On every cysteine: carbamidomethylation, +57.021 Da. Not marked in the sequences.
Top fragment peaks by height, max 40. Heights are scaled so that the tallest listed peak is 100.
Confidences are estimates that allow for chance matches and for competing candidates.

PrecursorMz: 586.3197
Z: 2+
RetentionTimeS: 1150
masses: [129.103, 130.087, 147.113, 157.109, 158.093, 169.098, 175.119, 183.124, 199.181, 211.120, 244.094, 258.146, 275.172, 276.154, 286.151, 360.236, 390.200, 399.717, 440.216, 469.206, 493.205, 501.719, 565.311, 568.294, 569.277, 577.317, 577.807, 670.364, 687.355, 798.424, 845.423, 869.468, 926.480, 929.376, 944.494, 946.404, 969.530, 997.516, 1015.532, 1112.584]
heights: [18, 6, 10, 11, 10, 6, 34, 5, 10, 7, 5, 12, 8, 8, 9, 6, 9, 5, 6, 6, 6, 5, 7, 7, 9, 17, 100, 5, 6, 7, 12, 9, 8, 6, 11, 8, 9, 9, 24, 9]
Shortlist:
#1 RAVSAAGGAGAGAR, 0.99
Chemical formula: C46H82N20O16 | Calculated mass: 1170.6218 Da | Error: +2.6 ppm | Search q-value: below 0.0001 | Protein's organism: Bombyx mori | Precursor neutral mass: 1170.625 Da | Stretches of unproven order: S4-A5, A6-G8, A9-G10
Interpreted peaks: {"y1-H2O": 157.109, "y1-NH3": 158.093, "y1": 175.119, "b2-NH3": 211.120, "int AVS": 258.146, "y3-NH3": 286.151, "b10^2+": 399.717, "precursor-H2O^2+": 577.317, "precursor-NH3^2+": 577.807, "b8": 670.364, "y9": 687.355, "b10": 798.424, "y11": 845.423, "b11": 869.468, "b12": 926.480, "y12": 944.494, "a13": 969.530, "b13": 997.516, "y13": 1015.532}

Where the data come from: Material from Bombyx mori was analysed. Sample details: material: whole animal; time: pupa, day 3 post-pupation; stage: pupa. Proteolysis: trypsin. Instrument used: Orbitrap Exploris 480. Fragmentation used: HCD.